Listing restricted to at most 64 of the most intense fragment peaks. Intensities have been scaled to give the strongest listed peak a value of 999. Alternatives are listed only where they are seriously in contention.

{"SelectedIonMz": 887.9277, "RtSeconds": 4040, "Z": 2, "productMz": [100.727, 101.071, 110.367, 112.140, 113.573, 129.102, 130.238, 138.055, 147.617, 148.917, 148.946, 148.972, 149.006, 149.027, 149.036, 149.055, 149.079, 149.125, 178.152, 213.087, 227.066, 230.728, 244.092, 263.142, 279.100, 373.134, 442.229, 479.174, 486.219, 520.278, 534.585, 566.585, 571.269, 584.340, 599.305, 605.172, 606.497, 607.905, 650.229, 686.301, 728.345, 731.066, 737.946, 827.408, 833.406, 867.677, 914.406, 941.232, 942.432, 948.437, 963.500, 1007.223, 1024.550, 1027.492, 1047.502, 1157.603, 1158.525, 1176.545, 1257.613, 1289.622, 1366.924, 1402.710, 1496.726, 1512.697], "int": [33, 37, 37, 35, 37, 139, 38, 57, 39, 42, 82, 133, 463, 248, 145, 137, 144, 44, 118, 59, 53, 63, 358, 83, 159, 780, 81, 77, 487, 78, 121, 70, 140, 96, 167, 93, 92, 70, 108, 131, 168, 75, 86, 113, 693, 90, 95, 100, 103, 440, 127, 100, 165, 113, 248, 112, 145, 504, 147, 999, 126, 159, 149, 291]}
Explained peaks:
  263.142 y2 +ML
  520.278 y4 +KE
  833.406 y7 +PDT
  948.437 y8 +D
  1047.502 y9 +V
  1176.545 y10 +E
  1289.622 y11 +I
  1402.710 y12 +I
  244.092 b2 +DQ
  373.134 b3 +E
  486.219 b4 +I
  599.305 b5 +I
  728.345 b6 +E
  827.408 b7 +V
  942.432 b8 +D
  1512.697 b13
  1158.525 y10-H2O
  227.066 b2-NH3
  213.087 internal-DP
  442.229 internal-PDTK
  571.269 internal-PDTKE
  101.071 imm(Q)
Peptide: DQEIIEVDPDTKEML, confident
PTMs: none
Formula: C75H123N17O30S
Explained intensity: 58%
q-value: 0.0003
Organism: Bos taurus
Measured neutral mass: 1773.841 Da
Stretches of unproven order: D1-Q2, P9-T11, K12-E13, M14-L15

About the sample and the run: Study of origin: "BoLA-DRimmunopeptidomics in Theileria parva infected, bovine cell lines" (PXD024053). Species of origin: Bos taurus. Measurement was carried out with no protease digestion.